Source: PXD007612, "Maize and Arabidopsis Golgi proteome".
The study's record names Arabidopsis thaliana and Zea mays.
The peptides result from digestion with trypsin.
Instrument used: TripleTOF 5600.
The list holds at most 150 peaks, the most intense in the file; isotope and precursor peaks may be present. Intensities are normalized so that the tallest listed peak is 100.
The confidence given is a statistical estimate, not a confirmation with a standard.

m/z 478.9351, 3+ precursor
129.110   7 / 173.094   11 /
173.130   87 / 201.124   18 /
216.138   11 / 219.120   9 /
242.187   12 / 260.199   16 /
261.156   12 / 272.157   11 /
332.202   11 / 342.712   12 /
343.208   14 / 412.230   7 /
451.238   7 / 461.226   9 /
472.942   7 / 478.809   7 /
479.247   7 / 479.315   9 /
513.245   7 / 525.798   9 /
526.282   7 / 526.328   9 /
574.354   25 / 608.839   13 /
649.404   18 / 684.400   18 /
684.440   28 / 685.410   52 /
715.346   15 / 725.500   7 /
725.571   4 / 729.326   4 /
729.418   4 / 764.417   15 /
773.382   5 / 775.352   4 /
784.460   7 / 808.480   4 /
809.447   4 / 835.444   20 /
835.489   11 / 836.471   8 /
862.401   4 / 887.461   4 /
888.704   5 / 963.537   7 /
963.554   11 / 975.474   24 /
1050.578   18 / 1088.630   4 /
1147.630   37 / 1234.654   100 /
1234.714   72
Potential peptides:
1. SISPSKADEFIIK (prob. 0.99)
Mods: none
Theoretical neutral mass: 1433.7766 Da
Error: +4.8 ppm
Explained intensity: 47%
Cleavages seen: 8 of 12
Precursor neutral mass: 1433.783 Da
Stretches of unproven order: S1-I2, E9-I11, I12-K13
Peaks accounted for:
a2 173.130
b2 201.124
internal SK 216.138
y2-H2O 242.187
y2 260.199
internal FI 261.156
y11^3+ 412.230
prec-H2O^3+ 472.942
y9^2+ 525.798
y11-H2O^2+ 608.839
y5 649.404
y6 764.417
y7 835.444
y8 963.554
y9 1050.578
y10 1147.630
y11 1234.654